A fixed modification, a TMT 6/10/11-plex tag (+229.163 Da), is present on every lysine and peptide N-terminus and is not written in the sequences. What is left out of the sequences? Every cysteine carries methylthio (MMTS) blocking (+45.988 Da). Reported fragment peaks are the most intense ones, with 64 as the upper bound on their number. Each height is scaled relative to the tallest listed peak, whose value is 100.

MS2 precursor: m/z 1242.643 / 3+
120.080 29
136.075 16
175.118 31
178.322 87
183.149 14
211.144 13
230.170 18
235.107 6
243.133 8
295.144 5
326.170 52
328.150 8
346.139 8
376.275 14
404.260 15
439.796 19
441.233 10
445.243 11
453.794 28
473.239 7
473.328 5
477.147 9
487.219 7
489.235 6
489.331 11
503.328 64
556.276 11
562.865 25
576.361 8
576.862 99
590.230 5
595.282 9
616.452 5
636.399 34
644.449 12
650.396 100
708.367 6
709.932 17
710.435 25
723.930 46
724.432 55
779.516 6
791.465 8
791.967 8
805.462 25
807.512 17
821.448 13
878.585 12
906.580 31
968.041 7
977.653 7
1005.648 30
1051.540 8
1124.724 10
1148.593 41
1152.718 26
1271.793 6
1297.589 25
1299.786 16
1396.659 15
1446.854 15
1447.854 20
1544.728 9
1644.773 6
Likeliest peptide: GKYVVFFFYPLDFTFVCPTEIIAFSDR
Probability: 0.99
Modifications: only the fixed ones | Chemical formula: C176[13C]8H263N33[15N]2O43S2 | Theoretical neutral mass: 3724.9120 Da | Cleavages seen: 18 of 26 | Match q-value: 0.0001 | From protein: Peroxiredoxin-1 (Prdx1, P35700) | Position in protein: 36-62 | Residues the ladder does not order: G1-K2, P10-D12, T14-F15, T19-E20, A23-D26
Marked peaks: immonium F 120.08 | immonium Y 136.08 | y1 175.12 | internal PL-CO 183.15 | internal PL 211.14 | cleaved tag 230.17 | internal FS 235.11 | internal EI 243.13 | internal FF 295.14 | internal PLD 326.17 | internal PTE 328.15 | b3++ 404.26 | internal PTEI 441.23 | b4++ 453.79 | internal PLDF 473.24 | internal CPTE 477.15 | internal YPLD 489.24 | b5++ 503.33 | b6++ 576.86 | y5 595.28 | a2 616.45 | b2 644.45 | b7++ 650.40 | y6 708.37 | b8++ 723.93 | b8++ isotope 724.43 | a3 779.52 | b9++ 805.46 | b3 807.51 | y7 821.45 | a4 878.59 | b4 906.58 | b12++ 968.04 | a5 977.65 | b5 1005.65 | y9 1051.54 | a6 1124.72 | y10 1148.59 | b6 1152.72 | a7 1271.79 | y11 1297.59 | b7 1299.79 | y12 1396.66 | b8 1446.85 | b8 isotope 1447.85 | y14 1644.77

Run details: The analysed material came from Mus musculus. Recorded for this sample: strain: C57BL/6J; material: quadriceps muscle; extract: TiO2 phosphopeptide enrichment (acetyl-lysine flow-through); sex: male; mixed groups: young, aged, aged + Corylin, pooled reference. Digestion: trypsin. Run on Orbitrap Fusion Lumos.